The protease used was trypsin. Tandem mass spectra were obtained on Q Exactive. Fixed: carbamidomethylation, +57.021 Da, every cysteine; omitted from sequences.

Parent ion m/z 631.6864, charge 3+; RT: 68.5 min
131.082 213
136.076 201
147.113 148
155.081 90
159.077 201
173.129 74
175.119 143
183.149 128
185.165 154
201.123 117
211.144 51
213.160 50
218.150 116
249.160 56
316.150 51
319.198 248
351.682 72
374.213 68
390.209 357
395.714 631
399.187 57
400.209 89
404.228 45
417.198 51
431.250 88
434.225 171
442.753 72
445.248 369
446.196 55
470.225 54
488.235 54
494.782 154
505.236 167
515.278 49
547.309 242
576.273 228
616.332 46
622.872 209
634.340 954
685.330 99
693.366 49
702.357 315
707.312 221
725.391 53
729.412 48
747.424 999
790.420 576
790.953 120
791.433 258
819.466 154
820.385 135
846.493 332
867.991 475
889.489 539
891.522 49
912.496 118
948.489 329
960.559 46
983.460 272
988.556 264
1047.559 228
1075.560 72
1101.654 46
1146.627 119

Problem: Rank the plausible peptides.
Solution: GTPGPRPLGDVVISLDTAK
Confidence in the match: 99%

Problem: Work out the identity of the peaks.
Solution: a(2) 131.082 | y(1) 147.113 | PG internal 155.081 | b(2) 159.077 | PL-CO internal 183.149 | VI-CO internal 185.165 | y(2)-NH3 201.123 | PL internal 211.144 | VI internal 213.160 | y(2) 218.150 | SLD internal 316.150 | y(3) 319.198 | y(7)(2+) 374.213 | y(4)-NH3 417.198 | y(4) 434.225 | b(11)-H2O(2+) 515.278 | y(5) 547.309 | y(6)-H2O 616.332 | y(6) 634.340 | y(7)-H2O 729.412 | y(7) 747.424 | y(15)(2+) 790.953 | y(16)(2+) 819.466 | y(8) 846.493 | y(17)(2+) 867.991 | b(10) 948.489 | b(11) 1047.559 | b(12) 1146.627
Probably mixed in: KQPSFNPIYIMADSGAR, 3+, precursor 632.32. Ions: y(1) 175.119 | y(4) 390.209 | y(5) 505.236 | y(6) 576.273 | b(6) 702.357 | y(7) 707.312 | b(8) 912.496 | y(9) 983.460 | b(9) 1075.560